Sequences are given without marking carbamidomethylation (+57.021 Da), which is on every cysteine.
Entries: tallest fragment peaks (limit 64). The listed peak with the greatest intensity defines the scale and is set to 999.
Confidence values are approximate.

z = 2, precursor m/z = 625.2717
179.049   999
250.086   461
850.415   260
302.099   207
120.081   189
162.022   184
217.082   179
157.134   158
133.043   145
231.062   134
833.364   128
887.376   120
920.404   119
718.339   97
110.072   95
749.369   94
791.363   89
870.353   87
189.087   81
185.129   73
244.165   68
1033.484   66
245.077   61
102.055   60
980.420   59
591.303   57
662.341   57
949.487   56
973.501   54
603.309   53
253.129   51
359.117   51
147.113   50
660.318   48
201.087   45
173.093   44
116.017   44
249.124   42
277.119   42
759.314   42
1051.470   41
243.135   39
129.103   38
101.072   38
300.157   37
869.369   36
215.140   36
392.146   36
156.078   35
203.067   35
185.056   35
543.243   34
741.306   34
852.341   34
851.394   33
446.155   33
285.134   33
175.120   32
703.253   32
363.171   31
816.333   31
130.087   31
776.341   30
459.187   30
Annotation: 179.049 [y1+]; 250.086 [y2+]; 363.171 [y3+]; 185.129 [b2+]; 300.157 [b3+]; 543.243 [b5+]; 759.314 [b7+]; 887.376 [b8+]; 741.306 [b7-H2O+]; 869.369 [b8-H2O+]; 870.353 [b8-NH3+]; 157.134 [a2+]; 446.155 [internal DENS]; 459.187 [internal NSEQ]; 101.072 [Imm-Q]; 102.055 [Imm-E]; 133.043 [Imm-C(cam)]
Peptide candidates:
1. AIDENSEQIAC: 0.99
Modifications: only the fixed ones | Elemental formula: C49H80N14O22S | Error: -0.3 ppm | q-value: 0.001 | Protein: Ankyrin repeat and FYVE domain containing 1 (ANKFY1, A0A8V1AMB3) | Location: 730-740 | Species: Gallus gallus | Precursor neutral mass: 1248.529 Da | Residues whose order the peaks leave open: A1-I2, E4-N5, S6-E7

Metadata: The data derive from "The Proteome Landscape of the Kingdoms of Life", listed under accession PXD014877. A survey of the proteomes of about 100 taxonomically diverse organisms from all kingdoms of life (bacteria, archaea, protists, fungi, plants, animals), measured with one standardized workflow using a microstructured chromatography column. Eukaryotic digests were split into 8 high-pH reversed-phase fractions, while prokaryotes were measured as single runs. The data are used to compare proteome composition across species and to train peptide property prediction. For digestion, trypsin was used. The instrument in this experiment was Q Exactive; ions were fragmented by HCD.